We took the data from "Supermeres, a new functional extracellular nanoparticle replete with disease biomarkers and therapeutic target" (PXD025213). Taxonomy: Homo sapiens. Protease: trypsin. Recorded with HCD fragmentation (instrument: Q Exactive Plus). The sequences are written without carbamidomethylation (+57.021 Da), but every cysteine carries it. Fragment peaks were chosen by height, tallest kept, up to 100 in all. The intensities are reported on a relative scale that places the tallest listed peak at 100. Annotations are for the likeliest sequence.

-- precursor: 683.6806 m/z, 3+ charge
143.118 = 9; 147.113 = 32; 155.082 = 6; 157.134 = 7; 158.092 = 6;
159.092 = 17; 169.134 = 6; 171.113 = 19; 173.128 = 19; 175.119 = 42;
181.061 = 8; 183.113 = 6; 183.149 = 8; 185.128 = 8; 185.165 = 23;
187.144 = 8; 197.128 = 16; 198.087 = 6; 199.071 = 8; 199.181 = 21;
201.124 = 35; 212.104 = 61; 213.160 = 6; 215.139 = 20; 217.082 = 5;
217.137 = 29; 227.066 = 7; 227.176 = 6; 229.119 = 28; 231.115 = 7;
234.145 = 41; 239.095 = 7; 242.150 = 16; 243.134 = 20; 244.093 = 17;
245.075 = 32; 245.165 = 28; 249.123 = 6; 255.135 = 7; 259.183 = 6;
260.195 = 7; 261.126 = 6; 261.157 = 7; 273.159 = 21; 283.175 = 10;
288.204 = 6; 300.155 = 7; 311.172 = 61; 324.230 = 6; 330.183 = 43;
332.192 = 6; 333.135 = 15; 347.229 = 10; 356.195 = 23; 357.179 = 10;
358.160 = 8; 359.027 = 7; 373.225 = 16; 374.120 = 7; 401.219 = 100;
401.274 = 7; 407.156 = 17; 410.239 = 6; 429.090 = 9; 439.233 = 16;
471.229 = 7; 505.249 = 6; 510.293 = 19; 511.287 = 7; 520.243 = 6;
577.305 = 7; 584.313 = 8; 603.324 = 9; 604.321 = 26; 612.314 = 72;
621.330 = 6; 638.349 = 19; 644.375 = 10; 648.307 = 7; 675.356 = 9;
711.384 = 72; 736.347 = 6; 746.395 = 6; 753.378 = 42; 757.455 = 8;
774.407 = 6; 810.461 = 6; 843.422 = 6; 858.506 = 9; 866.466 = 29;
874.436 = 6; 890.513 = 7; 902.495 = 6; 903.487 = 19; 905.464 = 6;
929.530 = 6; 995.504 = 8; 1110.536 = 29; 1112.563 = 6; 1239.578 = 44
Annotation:
147.113  y1
173.128  int LS-CO
183.113  int LS-H2O
201.124  int LS
212.104  int PN
215.139  int EI-CO
217.082  int ED-CO
227.066  int ED-H2O
229.119  int VE
234.145  y2
243.134  int EI
244.093  int DQ
245.075  int ED
245.165  a2
273.159  b2
311.172  y5-NH3^2
330.183  b3
347.229  y3
357.179  int IDQ
358.160  int DEI
373.225  a4
374.120  int EDE
401.219  b4
407.156  int DQY
410.239  int PNVV
510.293  y4
520.243  int IDQY
612.314  b6
621.330  y5-NH3
638.349  y5
711.384  b7
736.347  y6-NH3
753.378  y6
810.461  b8
866.466  y7
995.504  y8
1110.536  y9
1239.578  y10
First choice: [+26.0157]-VFGAPNVVEDEIDQYLSK
P(correct): 0.90
PTMs: an acetaldehyde adduct on the N-terminus
Calculated monoisotopic mass: 2048.0102 Da
Cleavages seen: 15 of 17
Species: Homo sapiens
Measured neutral mass: 2048.020 Da
Stretches of unproven order: V1-F2, P5-N6